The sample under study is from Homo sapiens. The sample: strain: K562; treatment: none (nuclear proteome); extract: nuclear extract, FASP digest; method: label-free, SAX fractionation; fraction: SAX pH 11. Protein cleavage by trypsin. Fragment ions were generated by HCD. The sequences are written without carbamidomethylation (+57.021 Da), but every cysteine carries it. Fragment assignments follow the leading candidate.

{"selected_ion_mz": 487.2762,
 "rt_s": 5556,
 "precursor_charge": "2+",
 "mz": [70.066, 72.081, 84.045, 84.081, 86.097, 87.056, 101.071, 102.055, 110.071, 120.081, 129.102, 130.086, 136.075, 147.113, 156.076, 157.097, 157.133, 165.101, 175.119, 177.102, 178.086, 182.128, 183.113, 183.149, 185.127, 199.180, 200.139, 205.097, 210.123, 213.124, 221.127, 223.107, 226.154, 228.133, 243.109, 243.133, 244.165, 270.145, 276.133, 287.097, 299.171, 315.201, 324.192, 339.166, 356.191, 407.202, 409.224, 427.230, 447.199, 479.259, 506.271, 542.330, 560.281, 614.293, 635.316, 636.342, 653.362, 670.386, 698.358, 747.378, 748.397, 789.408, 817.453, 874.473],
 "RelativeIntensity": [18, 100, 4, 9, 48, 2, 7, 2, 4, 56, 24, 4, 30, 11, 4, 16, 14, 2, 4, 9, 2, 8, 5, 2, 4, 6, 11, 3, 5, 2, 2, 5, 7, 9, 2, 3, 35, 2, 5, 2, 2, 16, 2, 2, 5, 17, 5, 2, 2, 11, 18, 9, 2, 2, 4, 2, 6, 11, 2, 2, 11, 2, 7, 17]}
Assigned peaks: 147.113 (y1+) | 244.165 (y2+) | 315.201 (y3+) | 542.330 (y5+) | 670.386 (y6+) | 817.453 (y7+) | 874.473 (y8+) | 157.097 (b2+) | 130.086 (y1-NH3+) | 226.154 (y2-H2O+) | 653.362 (y6-NH3+) | 129.102 (a2+) | 157.133 (internal IA-CO) | 177.102 (internal GF-CO) | 185.127 (internal IA) | 200.139 (internal NI-CO) | 205.097 (internal GF) | 228.133 (internal NI) | 243.109 (internal QN) | 276.133 (internal FQ) | 299.171 (internal NIA) | 356.191 (internal QNI) | 427.230 (internal QNIA) | 447.199 (internal GFQN) | 70.066 (imm. P) | 72.081 (imm. V) | 84.045 (imm. Q-NH3) | 84.081 (imm. K-NH3) | 86.097 (imm. L/I) | 87.056 (imm. N) | 101.071 (imm. Q) | 120.081 (imm. F)
Call: VGFQNIAPK
Probability correct: 0.99
Mods: none | Formula: C45H72N12O12 | Explained intensity: 74% | Bonds covered: 7 of 8 | Order taken from the database: N5-I6